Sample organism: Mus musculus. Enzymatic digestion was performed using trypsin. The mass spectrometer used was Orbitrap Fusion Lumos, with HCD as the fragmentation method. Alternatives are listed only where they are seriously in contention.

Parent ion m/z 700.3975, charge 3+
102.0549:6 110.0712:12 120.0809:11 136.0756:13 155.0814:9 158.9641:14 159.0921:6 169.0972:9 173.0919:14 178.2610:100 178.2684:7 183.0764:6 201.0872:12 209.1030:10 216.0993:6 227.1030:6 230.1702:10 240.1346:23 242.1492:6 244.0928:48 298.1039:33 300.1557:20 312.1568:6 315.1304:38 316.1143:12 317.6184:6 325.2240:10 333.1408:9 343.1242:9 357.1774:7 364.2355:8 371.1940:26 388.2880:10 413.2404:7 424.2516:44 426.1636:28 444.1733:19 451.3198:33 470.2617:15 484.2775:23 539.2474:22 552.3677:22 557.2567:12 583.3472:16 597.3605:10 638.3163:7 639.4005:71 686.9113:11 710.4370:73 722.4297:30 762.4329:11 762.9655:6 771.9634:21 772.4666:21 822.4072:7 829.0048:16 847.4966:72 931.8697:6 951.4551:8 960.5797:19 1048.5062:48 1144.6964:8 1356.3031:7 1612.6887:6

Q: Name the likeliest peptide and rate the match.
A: EADQLVAVEALIHASTK[TMTpro]
Conf.: secure, 99%

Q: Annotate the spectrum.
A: 102.0549 is a1, 110.0712 is Imm-H, 173.0919 is a2, 183.0764 is b2-H2O, 201.0872 is b2, 209.1030 is internal HA, 216.0993 is internal DQ-CO, 242.1492 is internal QL, 244.0928 is internal DQ, 298.1039 is b3-H2O, 300.1557 is internal AVE, 315.1304 is internal ADQ, 316.1143 is b3, 357.1774 is internal DQL, 364.2355 is internal LIH, 371.1940 is internal AVEA, 413.2404 is internal VEAL, 424.2516 is y5^2, 426.1636 is b4-H2O, 444.1733 is b4, 451.3198 is y1, 539.2474 is b5-H2O, 552.3677 is y2, 557.2567 is b5, 638.3163 is b6-H2O, 639.4005 is y3, 686.9113 is y10^2, 710.4370 is y4, 722.4297 is y11^2, 762.9655 is y12-H2O^2, 771.9634 is y12^2, 772.4666 is y12^2 iso1, 847.4966 is y5, 960.5797 is y6, 1144.6964 is y8

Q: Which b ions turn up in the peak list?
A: b2, b3, b4 and b5.

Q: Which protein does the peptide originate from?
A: Protein unc-45 homolog B (Unc45b, Q8CGY6), residues 435 to 451.

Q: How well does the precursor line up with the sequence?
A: The theoretical m/z is 700.3938, which gives an error of +5.3 ppm.